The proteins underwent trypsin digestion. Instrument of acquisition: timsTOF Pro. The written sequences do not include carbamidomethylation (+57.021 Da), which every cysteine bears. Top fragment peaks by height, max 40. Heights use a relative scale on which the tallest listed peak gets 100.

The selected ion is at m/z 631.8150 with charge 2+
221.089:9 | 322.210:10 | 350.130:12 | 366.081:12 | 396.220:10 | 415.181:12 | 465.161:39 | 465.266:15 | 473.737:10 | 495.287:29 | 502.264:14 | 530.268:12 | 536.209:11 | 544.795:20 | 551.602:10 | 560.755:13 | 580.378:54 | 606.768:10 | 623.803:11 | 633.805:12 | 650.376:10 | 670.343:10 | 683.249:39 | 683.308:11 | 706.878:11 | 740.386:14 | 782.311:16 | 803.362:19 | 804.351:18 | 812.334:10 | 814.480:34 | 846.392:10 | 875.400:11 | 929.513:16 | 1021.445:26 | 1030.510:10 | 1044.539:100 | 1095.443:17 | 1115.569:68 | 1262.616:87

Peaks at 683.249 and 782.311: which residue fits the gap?
Delta = 99.062; match: valine (V) (residue mass 99.068).

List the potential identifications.
LKPAAVYADDAE, confident, 99%

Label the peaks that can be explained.
1044.539,b10
1262.616,parent
1115.569,b11
580.378,b6
465.161,YADD internal
683.249,y6
814.480,b8
1021.445,y10
929.513,b9
782.311,y7
465.266,b9++
502.264,PAAVY internal
322.210,b3-NH3